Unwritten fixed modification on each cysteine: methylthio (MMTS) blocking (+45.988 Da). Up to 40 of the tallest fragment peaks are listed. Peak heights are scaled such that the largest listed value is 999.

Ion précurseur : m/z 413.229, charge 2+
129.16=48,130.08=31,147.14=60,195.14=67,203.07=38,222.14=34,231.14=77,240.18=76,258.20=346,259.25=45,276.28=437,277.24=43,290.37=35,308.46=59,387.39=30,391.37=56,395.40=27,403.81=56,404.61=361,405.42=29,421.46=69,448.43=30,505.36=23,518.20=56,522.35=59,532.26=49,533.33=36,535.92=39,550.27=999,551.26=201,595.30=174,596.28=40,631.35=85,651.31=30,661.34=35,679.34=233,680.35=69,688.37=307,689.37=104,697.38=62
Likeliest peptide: HGLLEEK
Reliability: fairly high
PTMs: none | Elemental formula: C36H60N10O12 | Monoisotopic mass: 824.4392 Da | Matched intensity: 69% | Bonds covered: 5 of 6 | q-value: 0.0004 | From protein: Translationally-controlled tumor protein homolog (BEMITA_LOCUS11812, A0A9P0F8A6) | Observed mass: 824.443 Da | Residues whose order the peaks leave open: L4-E5
Assigned peaks:
| m/z | ion |
|---|---|
| 147.14 | y_1 |
| 276.28 | y_2 |
| 518.20 | y_4 |
| 631.35 | y_5 |
| 688.37 | y_6 |
| 195.14 | b_2 |
| 550.27 | b_5 |
| 679.34 | b_6 |
| 129.16 | y_1-H2O |
| 532.26 | b_5-H2O |
| 661.34 | b_6-H2O |
| 522.35 | a_5 |
| 651.31 | a_6 |
| 404.61 | prec-H2O²⁺ |
| 551.26 | b_5 13C |
| 680.35 | b_6 13C |
| 689.37 | y_6 13C |

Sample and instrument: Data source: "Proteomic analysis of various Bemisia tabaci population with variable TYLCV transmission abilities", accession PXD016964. Derived from Bemisia tabaci. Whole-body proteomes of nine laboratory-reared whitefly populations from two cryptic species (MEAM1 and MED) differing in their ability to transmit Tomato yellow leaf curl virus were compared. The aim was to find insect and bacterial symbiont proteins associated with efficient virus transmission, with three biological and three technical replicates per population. Sample details: material: whole adult insects; medium: cotton seedlings. Protease for the digest: trypsin. The instrument used was LTQ Orbitrap Velos. The fragment scans are low resolution (about ±0.5 m/z).